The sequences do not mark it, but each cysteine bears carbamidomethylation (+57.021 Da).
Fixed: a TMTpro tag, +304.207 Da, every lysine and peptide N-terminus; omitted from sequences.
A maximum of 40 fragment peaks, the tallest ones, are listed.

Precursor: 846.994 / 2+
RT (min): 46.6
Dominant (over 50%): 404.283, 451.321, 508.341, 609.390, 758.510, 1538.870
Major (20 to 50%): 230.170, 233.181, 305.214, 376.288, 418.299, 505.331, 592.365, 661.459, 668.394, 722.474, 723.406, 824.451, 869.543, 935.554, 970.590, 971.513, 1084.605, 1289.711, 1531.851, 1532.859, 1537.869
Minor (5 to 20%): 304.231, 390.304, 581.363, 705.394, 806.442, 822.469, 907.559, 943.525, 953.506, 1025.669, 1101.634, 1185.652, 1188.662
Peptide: VTSMTFLTGK
Match confidence: very high
Calculated monoisotopic mass: 1691.9777 Da
Matched intensity: 57%
Backbone bonds with an ion: 9 of 9
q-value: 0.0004
Taxon: Homo sapiens
Measured neutral mass: 1691.973 Da
Order not fixed by the main ion series: none
Annotation:
intact tag 305.214
a1 376.288
b1 404.283
y1 451.321
b2 505.331
y2 508.341
b3 592.365
y3 609.390
b4-H2O 705.394
y4 722.474
b4 723.406
b5-H2O 806.442
b5 824.451
y5 869.543
a6 943.525
b6-H2O 953.506
y6 970.590
b6 971.513
b7 1084.605
y7 1101.634
b8 1185.652
y8 1188.662
y9 1289.711

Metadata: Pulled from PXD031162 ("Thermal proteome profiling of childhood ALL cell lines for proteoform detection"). The sample under study is from Homo sapiens. Digestion of the proteins employed trypsin. MS instrument: Q Exactive HF | fragmentation: HCD.